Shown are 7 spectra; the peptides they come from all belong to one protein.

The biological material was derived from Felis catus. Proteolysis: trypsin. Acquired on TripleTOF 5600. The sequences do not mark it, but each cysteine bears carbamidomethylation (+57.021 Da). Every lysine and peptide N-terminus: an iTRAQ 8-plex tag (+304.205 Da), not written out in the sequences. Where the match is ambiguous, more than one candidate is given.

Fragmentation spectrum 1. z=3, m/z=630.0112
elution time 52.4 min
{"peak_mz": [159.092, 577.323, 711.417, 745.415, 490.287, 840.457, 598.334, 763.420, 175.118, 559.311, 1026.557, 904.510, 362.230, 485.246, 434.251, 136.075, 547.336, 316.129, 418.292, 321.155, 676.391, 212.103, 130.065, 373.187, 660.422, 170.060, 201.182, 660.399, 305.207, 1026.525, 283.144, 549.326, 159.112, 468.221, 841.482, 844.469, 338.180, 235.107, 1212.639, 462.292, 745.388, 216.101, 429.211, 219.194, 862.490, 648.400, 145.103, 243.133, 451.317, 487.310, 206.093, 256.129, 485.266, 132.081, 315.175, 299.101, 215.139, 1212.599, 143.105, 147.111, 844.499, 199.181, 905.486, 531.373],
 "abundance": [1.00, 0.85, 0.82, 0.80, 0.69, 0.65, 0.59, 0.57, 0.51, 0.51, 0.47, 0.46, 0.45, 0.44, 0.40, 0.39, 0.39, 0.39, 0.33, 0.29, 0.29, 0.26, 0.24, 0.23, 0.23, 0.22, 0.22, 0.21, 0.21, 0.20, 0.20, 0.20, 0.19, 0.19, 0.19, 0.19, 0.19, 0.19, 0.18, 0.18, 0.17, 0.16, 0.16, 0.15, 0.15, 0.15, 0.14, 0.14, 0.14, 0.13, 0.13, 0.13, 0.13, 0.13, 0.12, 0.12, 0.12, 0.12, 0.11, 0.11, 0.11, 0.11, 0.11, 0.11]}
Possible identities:
- GQSVSVWELLFYR - secure, 99%
Identified fragments: imm. Y (136.08) | imm. W (159.09) | y1 (175.12) | internal EL-CO (215.14) | internal EL (243.13) | internal WE (316.13) | y2-NH3 (321.16) | y2 (338.18) | b1 (362.23) | internal SVW (373.19) | internal WEL (429.21) | a2 (462.29) | y3-NH3 (468.22) | y3 (485.25) | b2 (490.29) | a3 (549.33) | b3-H2O (559.31) | b3 (577.32) | y4 (598.33) | a4 (648.40) | b4 (676.39) | y5 (711.42) | b5-H2O (745.42) | b5 (763.42) | y6 (840.46) | b6-H2O (844.47) | b6 (862.49) | y7 (1026.53) | y9 (1212.64)

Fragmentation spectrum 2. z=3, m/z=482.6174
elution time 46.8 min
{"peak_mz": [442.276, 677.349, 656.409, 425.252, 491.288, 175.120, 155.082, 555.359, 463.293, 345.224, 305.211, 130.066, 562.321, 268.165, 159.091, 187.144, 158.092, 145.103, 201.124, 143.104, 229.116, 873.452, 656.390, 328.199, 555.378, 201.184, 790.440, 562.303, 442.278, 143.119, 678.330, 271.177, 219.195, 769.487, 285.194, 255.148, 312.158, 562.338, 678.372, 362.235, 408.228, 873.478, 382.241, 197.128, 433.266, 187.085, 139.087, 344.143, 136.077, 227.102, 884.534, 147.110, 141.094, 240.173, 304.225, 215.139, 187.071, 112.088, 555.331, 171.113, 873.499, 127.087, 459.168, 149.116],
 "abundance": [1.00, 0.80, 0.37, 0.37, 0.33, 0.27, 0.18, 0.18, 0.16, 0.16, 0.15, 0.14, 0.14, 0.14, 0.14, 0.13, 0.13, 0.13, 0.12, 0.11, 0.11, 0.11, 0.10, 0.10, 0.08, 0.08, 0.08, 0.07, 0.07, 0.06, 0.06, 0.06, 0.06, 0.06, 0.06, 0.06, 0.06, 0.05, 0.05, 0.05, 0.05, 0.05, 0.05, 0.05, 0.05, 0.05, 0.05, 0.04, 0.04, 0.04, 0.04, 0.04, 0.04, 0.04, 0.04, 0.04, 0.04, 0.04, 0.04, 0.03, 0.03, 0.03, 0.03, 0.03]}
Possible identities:
- WADITLPGLR - secure, 99%
Identified fragments: imm. R-NH3 (112.09) | internal PG-CO (127.09) | internal GL-CO (143.12) | internal PG (155.08) | y1-NH3 (158.09) | imm. W (159.09) | internal GL (171.11) | y1 (175.12) | internal AD (187.07) | internal IT-CO (187.14) | internal IT-H2O (197.13) | internal DI-CO (201.12) | internal IT (215.14) | internal DI (229.12) | internal LPG (268.17) | y2-NH3 (271.18) | tag ion (305.21) | y3-NH3 (328.20) | y3 (345.22) | y4-NH3 (425.25) | y4 (442.28) | a1 (463.29) | b1 (491.29) | y5 (555.36) | b2 (562.32) | y6 (656.41) | b3 (677.35) | y7 (769.49) | b4 (790.44) | b5-H2O (873.48) | y8 (884.53)

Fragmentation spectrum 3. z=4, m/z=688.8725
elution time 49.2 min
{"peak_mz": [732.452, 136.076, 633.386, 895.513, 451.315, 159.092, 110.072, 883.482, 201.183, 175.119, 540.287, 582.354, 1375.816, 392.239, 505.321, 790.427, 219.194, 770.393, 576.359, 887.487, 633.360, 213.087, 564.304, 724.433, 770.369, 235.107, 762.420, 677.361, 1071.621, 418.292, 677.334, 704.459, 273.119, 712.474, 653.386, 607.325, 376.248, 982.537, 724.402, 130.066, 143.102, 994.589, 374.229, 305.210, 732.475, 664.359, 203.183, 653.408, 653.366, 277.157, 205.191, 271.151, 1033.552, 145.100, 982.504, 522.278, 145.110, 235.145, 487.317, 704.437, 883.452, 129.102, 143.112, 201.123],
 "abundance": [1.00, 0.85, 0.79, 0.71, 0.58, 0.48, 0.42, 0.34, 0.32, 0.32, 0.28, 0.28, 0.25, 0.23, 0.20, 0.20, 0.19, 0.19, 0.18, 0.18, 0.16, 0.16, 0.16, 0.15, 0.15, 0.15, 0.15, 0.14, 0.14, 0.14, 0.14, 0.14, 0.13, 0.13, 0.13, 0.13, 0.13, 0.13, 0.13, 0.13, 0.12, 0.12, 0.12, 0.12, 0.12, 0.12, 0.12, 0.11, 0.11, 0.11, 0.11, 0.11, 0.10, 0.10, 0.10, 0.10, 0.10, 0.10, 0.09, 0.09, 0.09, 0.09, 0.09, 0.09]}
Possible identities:
- SIAGVYVEASGQAQSLYAAMK - secure, 99%
Identified fragments: imm. Y (136.08) | internal SL (201.12) | internal YA (235.11) | internal SGQ (273.12) | tag ion (305.21) | b1 (392.24) | y1 (451.32) | b2-H2O (487.32) | b2 (505.32) | b3 (576.36) | y2 (582.35) | b4 (633.39) | y3 (653.39) | a5 (704.46) | y4 (724.43) | b5 (732.45) | y5 (887.49) | b6 (895.51) | b7 (994.59)

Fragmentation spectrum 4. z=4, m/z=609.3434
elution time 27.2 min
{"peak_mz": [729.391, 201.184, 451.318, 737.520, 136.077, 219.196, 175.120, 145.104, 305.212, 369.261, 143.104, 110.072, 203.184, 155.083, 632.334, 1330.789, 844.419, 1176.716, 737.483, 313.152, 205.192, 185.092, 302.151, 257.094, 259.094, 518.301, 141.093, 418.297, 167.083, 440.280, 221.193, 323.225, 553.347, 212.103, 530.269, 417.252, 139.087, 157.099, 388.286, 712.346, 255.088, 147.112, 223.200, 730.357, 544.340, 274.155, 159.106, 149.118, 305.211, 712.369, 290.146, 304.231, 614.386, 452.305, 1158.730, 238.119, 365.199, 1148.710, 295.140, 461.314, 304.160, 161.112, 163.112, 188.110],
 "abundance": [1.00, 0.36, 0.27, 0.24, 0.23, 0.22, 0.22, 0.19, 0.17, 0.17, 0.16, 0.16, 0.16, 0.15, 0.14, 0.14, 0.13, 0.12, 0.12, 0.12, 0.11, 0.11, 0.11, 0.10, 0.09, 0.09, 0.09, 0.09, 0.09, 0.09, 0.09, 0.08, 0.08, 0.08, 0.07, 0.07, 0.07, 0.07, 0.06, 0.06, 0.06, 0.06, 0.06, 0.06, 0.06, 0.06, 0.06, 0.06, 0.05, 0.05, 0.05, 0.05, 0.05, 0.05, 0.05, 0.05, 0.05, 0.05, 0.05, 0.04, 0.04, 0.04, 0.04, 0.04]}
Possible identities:
- KPSPSAPGFLDPNTLER - secure, 99%
Identified fragments: y1 (175.12) | internal PNT-H2O (295.14) | internal PGF (302.15) | y2 (304.16) | tag ion (305.21) | internal PNT (313.15) | y6++ (365.20) | b1++ (369.26) | y3 (417.25) | b3-H2O++ (452.31) | y4 (518.30) | b5-H2O++ (544.34) | b5++ (553.35) | y5 (632.33) | y6-NH3 (712.37) | y6 (729.39) | b1 (737.52) | y7 (844.42) | b6-H2O (1158.73) | b6 (1176.72) | b8 (1330.79)

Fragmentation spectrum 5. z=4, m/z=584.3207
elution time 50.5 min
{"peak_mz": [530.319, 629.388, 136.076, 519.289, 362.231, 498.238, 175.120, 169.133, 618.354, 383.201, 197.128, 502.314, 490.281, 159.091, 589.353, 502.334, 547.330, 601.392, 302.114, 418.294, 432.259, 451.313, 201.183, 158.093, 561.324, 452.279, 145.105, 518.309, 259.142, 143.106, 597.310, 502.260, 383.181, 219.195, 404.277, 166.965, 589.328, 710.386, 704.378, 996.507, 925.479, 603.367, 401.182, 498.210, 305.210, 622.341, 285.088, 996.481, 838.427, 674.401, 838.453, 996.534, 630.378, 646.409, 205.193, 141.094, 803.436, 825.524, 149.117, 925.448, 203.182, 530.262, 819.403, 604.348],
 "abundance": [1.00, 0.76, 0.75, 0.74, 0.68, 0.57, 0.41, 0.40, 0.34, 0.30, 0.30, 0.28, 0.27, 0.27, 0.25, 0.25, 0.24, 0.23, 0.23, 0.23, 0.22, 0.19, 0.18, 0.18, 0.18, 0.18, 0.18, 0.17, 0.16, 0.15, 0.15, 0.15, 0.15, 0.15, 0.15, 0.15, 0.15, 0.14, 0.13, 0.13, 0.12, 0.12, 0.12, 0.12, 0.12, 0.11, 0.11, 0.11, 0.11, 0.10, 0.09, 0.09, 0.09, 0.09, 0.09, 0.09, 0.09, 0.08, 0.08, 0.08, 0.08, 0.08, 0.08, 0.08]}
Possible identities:
- GPAVPVWDVLASGYVSGVTR - secure, 99%
Identified fragments: imm. Y (136.08) | y1-NH3 (158.09) | imm. W (159.09) | internal VP-CO (169.13) | y1 (175.12) | internal VP (197.13) | y2-NH3 (259.14) | internal WD (302.11) | b1 (362.23) | internal VWD (401.18) | y4 (432.26) | internal PVWD (498.24) | y5-NH3 (502.26) | a3 (502.33) | y5 (519.29) | b3 (530.32) | y6 (618.35) | b4 (629.39) | internal PVWDVL (710.39) | b6 (825.52) | y8 (838.45) | y9 (925.48) | y10 (996.51)

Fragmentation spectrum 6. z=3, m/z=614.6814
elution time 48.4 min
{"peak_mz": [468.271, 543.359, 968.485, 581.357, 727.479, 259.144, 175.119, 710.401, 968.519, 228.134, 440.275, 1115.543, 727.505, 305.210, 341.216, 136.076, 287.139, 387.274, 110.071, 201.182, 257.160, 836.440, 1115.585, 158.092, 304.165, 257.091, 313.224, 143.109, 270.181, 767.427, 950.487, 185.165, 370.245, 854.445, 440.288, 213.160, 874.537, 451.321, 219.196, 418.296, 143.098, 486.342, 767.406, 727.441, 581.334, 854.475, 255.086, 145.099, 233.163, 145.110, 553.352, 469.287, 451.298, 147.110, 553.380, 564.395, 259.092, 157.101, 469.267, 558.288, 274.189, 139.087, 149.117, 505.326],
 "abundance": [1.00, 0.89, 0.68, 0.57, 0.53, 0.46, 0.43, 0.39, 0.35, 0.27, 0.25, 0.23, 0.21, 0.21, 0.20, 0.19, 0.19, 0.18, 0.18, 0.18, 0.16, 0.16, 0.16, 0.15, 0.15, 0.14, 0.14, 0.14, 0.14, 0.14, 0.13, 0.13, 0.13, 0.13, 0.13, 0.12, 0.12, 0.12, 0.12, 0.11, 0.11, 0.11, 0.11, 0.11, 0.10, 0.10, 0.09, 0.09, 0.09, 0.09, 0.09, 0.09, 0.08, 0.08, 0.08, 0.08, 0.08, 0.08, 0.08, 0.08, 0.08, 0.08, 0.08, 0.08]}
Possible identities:
- YLEGSNFIAGVLVR - secure, 99%
Identified fragments: imm. Y (136.08) | y1-NH3 (158.09) | y1 (175.12) | internal VL-CO (185.17) | internal VL (213.16) | internal AGV (228.13) | y2-NH3 (257.16) | internal GVL (270.18) | y2 (274.19) | tag ion (305.21) | internal IAGV (341.22) | y3-NH3 (370.25) | y3 (387.27) | a1 (440.28) | b1 (468.27) | y4 (486.34) | y5 (543.36) | b2 (581.36) | b3 (710.40) | y7 (727.48) | b4 (767.43) | b5-H2O (836.44) | b5 (854.45) | y8 (874.54) | b6-H2O (950.49) | b6 (968.49) | b7 (1115.59)

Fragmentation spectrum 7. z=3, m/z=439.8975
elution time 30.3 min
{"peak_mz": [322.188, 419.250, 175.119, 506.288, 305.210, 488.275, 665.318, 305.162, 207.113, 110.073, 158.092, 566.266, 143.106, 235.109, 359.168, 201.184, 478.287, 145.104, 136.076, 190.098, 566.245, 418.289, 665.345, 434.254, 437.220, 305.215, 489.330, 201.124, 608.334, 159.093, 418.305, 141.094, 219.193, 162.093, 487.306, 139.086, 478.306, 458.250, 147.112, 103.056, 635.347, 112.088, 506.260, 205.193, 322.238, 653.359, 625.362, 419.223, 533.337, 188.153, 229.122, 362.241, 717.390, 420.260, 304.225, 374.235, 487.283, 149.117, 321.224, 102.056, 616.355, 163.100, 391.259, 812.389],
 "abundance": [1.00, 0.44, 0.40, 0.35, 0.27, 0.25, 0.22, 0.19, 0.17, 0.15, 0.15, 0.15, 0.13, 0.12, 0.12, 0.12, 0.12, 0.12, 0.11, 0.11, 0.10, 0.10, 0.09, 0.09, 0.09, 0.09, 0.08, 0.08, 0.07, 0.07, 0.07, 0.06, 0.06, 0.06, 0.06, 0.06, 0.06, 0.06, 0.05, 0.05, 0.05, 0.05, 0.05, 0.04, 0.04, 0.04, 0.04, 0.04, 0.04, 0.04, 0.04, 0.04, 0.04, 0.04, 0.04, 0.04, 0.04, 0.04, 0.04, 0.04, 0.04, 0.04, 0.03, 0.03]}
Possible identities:
- NSFVEDFR - probable, 90%
Identified fragments: imm. E (102.06) | imm. R-NH3 (112.09) | y1-NH3 (158.09) | y1 (175.12) | internal SF-CO (207.11) | internal SF (235.11) | y2-NH3 (305.16) | tag ion (305.22) | y2 (322.19) | a1 (391.26) | b1 (419.25) | y3 (437.22) | a2 (478.29) | b2-H2O (488.28) | b2 (506.29) | y4 (566.27) | a3 (625.36) | b3-H2O (635.35) | b3 (653.36) | y5 (665.32) | y6 (812.39)

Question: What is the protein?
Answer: Epiplakin 1 (EPPK1, A0ABI7VST6).